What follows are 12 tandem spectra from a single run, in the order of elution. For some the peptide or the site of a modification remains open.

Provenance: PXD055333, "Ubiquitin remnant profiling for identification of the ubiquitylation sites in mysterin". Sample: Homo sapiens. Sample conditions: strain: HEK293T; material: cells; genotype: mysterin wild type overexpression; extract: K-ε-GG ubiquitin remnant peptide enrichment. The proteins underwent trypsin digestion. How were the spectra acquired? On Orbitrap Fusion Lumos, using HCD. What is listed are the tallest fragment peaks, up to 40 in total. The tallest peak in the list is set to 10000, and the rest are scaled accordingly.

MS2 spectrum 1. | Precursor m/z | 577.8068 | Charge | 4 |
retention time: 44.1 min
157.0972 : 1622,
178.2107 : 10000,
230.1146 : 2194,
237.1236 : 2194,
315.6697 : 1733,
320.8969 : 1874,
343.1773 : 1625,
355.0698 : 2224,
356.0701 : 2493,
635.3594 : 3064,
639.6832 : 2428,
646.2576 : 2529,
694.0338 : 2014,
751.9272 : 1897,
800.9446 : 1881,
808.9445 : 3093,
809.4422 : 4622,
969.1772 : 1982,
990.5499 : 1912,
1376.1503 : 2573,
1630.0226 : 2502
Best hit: GATYGK(+114.04)PVHHGVNQLK(+114.04)FAR
Conf.: less likely
Precursor neutral mass: 2307.198 Da
Fragment ions:
| m/z | ion |
|---|---|
| 230.1146 | b3 |
| 635.3594 | y4 |
| 808.9445 | y13(2+) |
| 809.4422 | y13(2+) iso1 |
| 990.5499 | y7 |

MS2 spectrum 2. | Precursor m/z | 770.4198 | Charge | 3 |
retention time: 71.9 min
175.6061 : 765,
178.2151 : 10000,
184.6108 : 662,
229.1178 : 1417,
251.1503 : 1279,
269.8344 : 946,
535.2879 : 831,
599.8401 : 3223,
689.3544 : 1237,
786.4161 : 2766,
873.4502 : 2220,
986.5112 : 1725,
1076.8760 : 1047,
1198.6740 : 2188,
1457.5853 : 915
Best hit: LHLQK(+114.04)INDFVLSPGPQPYK with an M+1 precursor
Conf.: highly likely
Share of listed intensity explained: 27%; Backbone bonds with an ion: 5 of 18; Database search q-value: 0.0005; Precursor neutral mass: 2308.238 Da (M+1 peak)
Fragment ions:
| m/z | ion |
|---|---|
| 251.1503 | b2 |
| 535.2879 | y4 |
| 689.3544 | y6 |
| 786.4161 | y7 |
| 873.4502 | y8 |

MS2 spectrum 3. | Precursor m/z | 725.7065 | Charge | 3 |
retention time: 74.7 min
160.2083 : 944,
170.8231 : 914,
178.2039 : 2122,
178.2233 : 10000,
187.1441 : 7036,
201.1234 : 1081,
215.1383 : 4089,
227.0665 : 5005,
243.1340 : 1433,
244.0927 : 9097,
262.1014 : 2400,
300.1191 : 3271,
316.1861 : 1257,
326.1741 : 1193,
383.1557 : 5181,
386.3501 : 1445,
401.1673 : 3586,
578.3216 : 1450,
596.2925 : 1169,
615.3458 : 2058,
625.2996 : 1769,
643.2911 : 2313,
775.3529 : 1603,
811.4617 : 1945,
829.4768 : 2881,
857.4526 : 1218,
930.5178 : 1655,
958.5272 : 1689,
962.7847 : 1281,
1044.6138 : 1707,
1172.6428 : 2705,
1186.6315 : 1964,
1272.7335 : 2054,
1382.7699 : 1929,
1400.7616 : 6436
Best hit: TLTGK(+114.04)TITLEVEPSDTIEN
Conf.: highly likely
Precursor mass error: +1.0 ppm; Share of listed intensity explained: 56%; Backbone bonds with an ion: 8 of 18; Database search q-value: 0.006; Precursor neutral mass: 2174.098 Da
Fragment ions:
| m/z | ion |
|---|---|
| 187.1441 | a2 |
| 215.1383 | b2 |
| 243.1340 | int LE |
| 244.0927 | y2-H2O |
| 262.1014 | y2 |
| 300.1191 | int PSD |
| 316.1861 | b3 |
| 401.1673 | int PSDT |
| 578.3216 | b10-NH3(2+) |
| 615.3458 | b5 |
| 643.2911 | int PSDTIE |
| 775.3529 | y7 |
| 811.4617 | b7-H2O |
| 829.4768 | b7 |
| 930.5178 | b8 |
| 1172.6428 | b10 |
| 1400.7616 | b12 |

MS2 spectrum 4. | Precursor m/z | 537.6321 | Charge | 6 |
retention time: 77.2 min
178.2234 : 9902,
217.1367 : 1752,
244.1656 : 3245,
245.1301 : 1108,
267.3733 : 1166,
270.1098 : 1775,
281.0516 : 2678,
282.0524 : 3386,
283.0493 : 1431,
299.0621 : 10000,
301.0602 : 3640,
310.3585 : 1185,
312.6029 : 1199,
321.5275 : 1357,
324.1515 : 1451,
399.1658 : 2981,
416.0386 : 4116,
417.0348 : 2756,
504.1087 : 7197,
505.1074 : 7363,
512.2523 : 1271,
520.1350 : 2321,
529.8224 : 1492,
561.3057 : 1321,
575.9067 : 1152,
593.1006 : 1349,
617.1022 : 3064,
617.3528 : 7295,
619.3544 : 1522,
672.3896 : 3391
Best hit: no confident match
Precursor neutral mass: 3219.749 Da

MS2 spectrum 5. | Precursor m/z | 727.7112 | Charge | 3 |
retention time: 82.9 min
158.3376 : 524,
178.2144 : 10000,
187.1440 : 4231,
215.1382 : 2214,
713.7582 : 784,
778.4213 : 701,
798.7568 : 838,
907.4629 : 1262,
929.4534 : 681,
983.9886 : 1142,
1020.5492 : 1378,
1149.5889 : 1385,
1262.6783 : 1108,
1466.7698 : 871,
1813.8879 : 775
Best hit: TILSGDQGFLELENQFK(+114.04)K
Conf.: highly likely
Precursor mass error: +0.2 ppm; Share of listed intensity explained: 51%; Backbone bonds with an ion: 7 of 17; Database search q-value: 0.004; Precursor neutral mass: 2180.112 Da
Fragment ions:
| m/z | ion |
|---|---|
| 187.1440 | a2 |
| 215.1382 | b2 |
| 778.4213 | y5 |
| 907.4629 | y6 |
| 983.9886 | y16(2+) |
| 1020.5492 | y7 |
| 1149.5889 | y8 |
| 1262.6783 | y9 |
| 1466.7698 | y11 |

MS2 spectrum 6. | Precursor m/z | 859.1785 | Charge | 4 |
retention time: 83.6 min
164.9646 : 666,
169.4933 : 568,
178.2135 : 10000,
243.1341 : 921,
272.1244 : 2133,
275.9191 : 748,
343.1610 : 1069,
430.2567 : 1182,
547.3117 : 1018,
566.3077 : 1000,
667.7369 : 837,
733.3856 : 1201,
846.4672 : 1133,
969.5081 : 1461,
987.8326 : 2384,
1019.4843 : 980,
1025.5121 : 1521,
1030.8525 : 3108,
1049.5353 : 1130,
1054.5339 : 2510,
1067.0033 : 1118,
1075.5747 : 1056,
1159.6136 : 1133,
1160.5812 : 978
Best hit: GDVAEGDLIEHFSQFGTVEK(+114.04)AEIIADKQSGK with an M+1 precursor
Conf.: highly likely
Share of listed intensity explained: 44%; Backbone bonds with an ion: 8 of 30; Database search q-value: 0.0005; Precursor neutral mass: 3432.685 Da (M+1 peak)
Fragment ions:
| m/z | ion |
|---|---|
| 243.1341 | int IE |
| 272.1244 | b3 |
| 343.1610 | b4 |
| 547.3117 | y5 |
| 733.3856 | y7 |
| 846.4672 | y8 |
| 987.8326 | y26(3+) |
| 1030.8525 | y27(3+) |
| 1054.5339 | y28(3+) |
| 1075.5747 | y19(2+) |
| 1159.6136 | y11 |

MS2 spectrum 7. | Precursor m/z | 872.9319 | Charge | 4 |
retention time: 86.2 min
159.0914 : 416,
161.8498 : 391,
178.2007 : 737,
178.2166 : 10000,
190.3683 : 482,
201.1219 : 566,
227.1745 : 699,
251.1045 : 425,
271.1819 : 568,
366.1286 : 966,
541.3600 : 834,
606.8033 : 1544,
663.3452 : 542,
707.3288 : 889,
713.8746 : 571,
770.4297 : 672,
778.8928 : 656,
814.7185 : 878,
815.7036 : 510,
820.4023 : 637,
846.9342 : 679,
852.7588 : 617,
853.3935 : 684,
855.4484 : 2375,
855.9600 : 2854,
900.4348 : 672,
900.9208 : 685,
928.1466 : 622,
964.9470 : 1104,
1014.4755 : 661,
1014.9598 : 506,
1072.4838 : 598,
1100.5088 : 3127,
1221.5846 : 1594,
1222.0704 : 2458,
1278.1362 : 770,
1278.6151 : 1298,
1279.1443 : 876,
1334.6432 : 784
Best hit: YSDIDIILLK(+114.04)GDVEEDETIPDSEQDIRPR with an M+1 precursor
Conf.: almost certain
Share of listed intensity explained: 36%; Backbone bonds with an ion: 14 of 28; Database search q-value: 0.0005; Precursor neutral mass: 3487.698 Da (M+1 peak)
Fragment ions:
| m/z | ion |
|---|---|
| 251.1045 | b2 |
| 271.1819 | y4(2+) |
| 366.1286 | b3 |
| 541.3600 | y4 |
| 606.8033 | y10(2+) |
| 663.3452 | y11(2+) |
| 707.3288 | b6 |
| 713.8746 | y12(2+) |
| 814.7185 | y20(3+) |
| 820.4023 | b7 |
| 900.4348 | y15(2+) |
| 964.9470 | y16(2+) |
| 1014.4755 | y17(2+) |
| 1100.5088 | y19(2+) |
| 1221.5846 | y20(2+) |
| 1278.1362 | y21(2+) |
| 1334.6432 | y22(2+) |

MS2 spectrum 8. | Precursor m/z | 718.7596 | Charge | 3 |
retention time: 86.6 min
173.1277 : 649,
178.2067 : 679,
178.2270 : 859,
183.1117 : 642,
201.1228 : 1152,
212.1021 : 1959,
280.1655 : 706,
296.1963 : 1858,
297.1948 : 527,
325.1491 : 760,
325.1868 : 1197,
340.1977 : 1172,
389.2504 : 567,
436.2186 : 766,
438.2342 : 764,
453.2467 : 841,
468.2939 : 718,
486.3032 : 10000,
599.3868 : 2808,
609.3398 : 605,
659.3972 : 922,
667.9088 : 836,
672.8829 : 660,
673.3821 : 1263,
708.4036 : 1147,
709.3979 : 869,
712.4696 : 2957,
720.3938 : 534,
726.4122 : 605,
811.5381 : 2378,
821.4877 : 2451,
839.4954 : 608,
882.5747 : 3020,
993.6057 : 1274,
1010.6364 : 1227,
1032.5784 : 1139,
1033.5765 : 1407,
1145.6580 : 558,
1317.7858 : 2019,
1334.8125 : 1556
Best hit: AGPVAGGLLSPARLYAIAAKEK with an M+1 precursor
Conf.: about even
Precursor neutral mass: 2153.257 Da (M+1 peak)
Fragment ions:
| m/z | ion |
|---|---|
| 297.1948 | a4 |
| 325.1868 | b4 |
| 453.2467 | b6 |
| 659.3972 | y6 |
| 709.3979 | y13(2+) |
| 1145.6580 | y10-NH3 |

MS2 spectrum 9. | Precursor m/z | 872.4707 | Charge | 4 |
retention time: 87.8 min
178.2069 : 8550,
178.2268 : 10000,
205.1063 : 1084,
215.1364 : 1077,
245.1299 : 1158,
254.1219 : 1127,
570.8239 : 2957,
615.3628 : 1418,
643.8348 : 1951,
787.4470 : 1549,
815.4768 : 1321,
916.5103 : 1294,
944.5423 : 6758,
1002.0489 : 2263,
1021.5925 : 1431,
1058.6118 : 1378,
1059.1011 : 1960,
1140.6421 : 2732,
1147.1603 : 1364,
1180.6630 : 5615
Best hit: LVQN(+0.98)GTEPSSLPFLDPNARPLVPEVSIK(+114.04)TPR
Conf.: about even
Precursor neutral mass: 3485.854 Da
Fragment ions:
| m/z | ion |
|---|---|
| 245.1299 | int PF |
| 570.8239 | y9(2+) |
| 615.3628 | y4 |
| 787.4470 | y20(3+) |
| 815.4768 | y6 |
| 944.5423 | y16(2+) |
| 1002.0489 | y17(2+) |
| 1058.6118 | y18(2+) |
| 1140.6421 | y9 |
| 1180.6630 | y20(2+) |

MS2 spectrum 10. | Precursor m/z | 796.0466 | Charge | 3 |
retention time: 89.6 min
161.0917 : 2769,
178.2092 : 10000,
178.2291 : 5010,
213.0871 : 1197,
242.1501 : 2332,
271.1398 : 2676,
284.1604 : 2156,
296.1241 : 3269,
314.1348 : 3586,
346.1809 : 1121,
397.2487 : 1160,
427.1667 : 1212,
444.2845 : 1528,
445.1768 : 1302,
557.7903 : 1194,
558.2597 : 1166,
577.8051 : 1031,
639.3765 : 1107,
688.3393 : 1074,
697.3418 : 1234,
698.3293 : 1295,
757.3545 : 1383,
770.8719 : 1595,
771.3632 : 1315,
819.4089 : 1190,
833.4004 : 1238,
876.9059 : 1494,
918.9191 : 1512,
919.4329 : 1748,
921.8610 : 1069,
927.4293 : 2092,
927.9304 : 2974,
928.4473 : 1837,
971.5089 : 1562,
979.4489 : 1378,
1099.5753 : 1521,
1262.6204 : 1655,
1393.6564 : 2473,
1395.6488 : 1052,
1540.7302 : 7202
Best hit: SPVLK(+114.04)C(+57.02)TAGAYMFPDTMLQAA
Conf.: almost certain
Precursor mass error: +0.5 ppm; Share of listed intensity explained: 57%; Backbone bonds with an ion: 12 of 20; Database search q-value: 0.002; Precursor neutral mass: 2385.118 Da
Fragment ions:
| m/z | ion |
|---|---|
| 161.0917 | y2 |
| 271.1398 | y3-H2O |
| 284.1604 | b3 |
| 296.1241 | int PDT-H2O |
| 314.1348 | int PDT |
| 346.1809 | int TML |
| 397.2487 | b4 |
| 445.1768 | int PDTM |
| 558.2597 | int PDTML |
| 639.3765 | b5 |
| 688.3393 | b12-H2O(2+) |
| 697.3418 | b12(2+) |
| 770.8719 | b13(2+) |
| 819.4089 | b14(2+) |
| 876.9059 | b15(2+) |
| 918.9191 | b16-NH3(2+) |
| 927.4293 | b16(2+) |
| 927.9304 | b16(2+) iso1 |
| 971.5089 | b8 |
| 1099.5753 | b10 |
| 1262.6204 | b11 |
| 1393.6564 | b12 |
| 1540.7302 | b13 |

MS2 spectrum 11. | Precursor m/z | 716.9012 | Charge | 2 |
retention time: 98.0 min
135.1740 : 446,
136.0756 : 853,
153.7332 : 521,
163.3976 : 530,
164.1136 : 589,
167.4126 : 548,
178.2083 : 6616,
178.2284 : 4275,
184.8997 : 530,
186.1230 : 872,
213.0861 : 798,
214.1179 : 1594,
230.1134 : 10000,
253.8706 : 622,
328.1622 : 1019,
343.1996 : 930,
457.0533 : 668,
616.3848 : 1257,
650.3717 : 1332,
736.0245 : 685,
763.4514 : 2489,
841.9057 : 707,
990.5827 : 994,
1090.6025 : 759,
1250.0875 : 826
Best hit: NVNIFK(+114.04)FIIPN
Conf.: more likely than not
Precursor neutral mass: 1431.788 Da
Fragment ions:
| m/z | ion |
|---|---|
| 186.1230 | a2 |
| 213.0861 | y2-NH3 |
| 214.1179 | b2 |
| 230.1134 | y2 |
| 328.1622 | b3 |
| 343.1996 | y3 |
| 616.3848 | int K(+114.04)FII |
| 1090.6025 | b8 |

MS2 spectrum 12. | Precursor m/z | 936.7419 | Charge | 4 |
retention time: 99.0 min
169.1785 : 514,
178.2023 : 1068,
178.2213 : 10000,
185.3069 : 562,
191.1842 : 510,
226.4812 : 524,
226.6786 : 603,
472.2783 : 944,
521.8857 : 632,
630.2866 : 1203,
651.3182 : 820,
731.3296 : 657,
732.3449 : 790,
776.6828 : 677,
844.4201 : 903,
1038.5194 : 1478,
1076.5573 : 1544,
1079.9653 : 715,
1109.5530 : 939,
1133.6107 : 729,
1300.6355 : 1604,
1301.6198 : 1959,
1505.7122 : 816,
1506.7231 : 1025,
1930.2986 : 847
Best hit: FATHGAALTVK(+114.04)NLSPVVSNELLEQAFSQFGPVEK with an M+1 precursor
Conf.: about even
Precursor neutral mass: 3742.938 Da (M+1 peak)
Fragment ions:
| m/z | ion |
|---|---|
| 472.2783 | y4 |
| 1038.5194 | y9 |
| 1109.5530 | y10 |